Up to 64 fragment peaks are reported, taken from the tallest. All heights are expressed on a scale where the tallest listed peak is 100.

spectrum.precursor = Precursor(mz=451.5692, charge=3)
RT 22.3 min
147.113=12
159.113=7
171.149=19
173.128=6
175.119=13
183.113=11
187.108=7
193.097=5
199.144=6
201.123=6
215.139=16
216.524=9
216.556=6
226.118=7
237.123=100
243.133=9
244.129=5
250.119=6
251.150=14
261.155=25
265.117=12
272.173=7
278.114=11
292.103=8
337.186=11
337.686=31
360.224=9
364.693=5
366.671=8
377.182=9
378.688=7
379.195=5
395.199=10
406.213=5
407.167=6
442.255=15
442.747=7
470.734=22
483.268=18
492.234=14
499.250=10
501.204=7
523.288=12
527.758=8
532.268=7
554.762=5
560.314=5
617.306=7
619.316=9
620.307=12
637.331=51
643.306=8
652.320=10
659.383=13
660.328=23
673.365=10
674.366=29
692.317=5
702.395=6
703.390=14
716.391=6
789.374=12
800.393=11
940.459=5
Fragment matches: 171.149 [a2], 175.119 [y1], 199.144 [b2], 378.688 [y7++], 470.734 [y9++], 619.316 [y6], 940.459 [y9]
Rank 1: VVDVPSHASQSAR
P(correct): 90%
Alternatives: -
Mods: none | Calculated monoisotopic mass: 1351.6844 Da | Precursor error: +1.0 ppm | Backbone bonds with an ion: 5 of 12 | Protein match: Atrophin 1 (ATN1, F1MVN0) | Protein's organism: Bos taurus | Observed mass: 1351.686 Da | Stretches of unproven order: D3-V4, P5-S6, A8-A12
Probable co-eluting peptide: TYNYVNK, charge 2, m/z 451.22; its peaks: 147.113 [y1], 261.155 [y2], 265.117 [b2], 360.224 [y3], 523.288 [y4], 637.331 [y5], 800.393 [y6]

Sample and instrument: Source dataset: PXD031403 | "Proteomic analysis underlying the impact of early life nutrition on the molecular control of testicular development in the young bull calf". Species sampled: Bos taurus. Sample details: material: testes parenchyma. Peptides were generated by digestion with trypsin. Spectra were acquired by HCD fragmentation; the instrument was Q Exactive.